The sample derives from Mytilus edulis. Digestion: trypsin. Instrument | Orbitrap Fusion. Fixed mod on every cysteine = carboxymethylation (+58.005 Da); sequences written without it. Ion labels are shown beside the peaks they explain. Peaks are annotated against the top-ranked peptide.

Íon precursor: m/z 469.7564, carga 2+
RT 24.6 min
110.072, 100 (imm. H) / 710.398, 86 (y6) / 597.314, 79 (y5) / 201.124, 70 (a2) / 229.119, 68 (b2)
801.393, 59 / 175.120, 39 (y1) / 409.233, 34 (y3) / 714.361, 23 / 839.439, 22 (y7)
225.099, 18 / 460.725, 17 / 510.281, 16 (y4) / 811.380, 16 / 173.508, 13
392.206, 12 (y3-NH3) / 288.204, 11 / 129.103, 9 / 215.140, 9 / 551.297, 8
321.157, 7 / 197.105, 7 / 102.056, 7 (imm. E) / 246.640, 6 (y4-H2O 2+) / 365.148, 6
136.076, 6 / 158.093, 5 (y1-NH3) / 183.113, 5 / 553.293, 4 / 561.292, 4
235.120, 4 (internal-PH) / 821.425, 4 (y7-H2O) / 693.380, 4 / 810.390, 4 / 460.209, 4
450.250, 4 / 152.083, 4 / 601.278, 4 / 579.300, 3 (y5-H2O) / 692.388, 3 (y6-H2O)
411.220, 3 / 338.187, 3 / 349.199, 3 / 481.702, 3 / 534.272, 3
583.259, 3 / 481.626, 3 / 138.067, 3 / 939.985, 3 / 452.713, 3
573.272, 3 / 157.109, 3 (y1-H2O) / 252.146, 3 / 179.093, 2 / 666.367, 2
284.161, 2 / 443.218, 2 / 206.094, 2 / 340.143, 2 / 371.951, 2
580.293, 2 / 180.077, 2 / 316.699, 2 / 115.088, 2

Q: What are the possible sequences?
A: VEISTPHR
Confidence in the match: firm
Looks chimeric with: HSYNVYR (2+), giving b2 = 225.099 | y4 = 551.297 | b5 = 601.278 | y5 = 714.361 | y6 = 801.393